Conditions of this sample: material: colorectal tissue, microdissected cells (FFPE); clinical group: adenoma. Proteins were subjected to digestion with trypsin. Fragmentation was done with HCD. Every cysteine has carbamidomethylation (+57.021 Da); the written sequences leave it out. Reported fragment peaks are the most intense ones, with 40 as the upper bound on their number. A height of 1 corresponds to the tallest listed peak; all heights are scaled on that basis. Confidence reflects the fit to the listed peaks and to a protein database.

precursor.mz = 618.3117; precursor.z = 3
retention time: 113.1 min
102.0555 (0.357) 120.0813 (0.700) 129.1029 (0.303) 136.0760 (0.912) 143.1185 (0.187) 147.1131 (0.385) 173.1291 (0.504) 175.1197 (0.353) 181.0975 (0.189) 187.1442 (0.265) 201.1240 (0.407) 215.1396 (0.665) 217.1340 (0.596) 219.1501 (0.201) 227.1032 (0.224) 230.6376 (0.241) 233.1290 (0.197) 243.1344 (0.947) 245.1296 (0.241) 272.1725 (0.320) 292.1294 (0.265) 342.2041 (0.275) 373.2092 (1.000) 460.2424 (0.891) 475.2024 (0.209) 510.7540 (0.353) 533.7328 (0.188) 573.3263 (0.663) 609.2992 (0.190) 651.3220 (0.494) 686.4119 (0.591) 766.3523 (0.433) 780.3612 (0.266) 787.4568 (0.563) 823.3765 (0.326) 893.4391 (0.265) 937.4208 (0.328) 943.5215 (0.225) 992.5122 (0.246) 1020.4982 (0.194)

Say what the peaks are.
147.1131 = y1 +K, 373.2092 = y3 +PE, 460.2424 = y4 +S, 573.3263 = y5 +L, 686.4119 = y6 +L, 787.4568 = y7 +T, 651.3220 = b5, 766.3523 = b6 +D, 823.3765 = b7 +G, 937.4208 = b8 +N, 533.7328 = b9^2+ +E, 129.1029 = y1-H2O, 173.1291 = int(LS-CO), 187.1442 = int(TL-CO), 201.1240 = int(LS), 215.1396 = int(TL), 227.1032 = int(PE), 102.0555 = immonium E, 120.0813 = immonium F, 136.0760 = immonium Y

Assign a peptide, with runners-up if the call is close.
1. FRSPYDGNETLLSPEK	99%

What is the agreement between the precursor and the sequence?
Since the calculated m/z is 618.3074, the error works out to +7.0 ppm.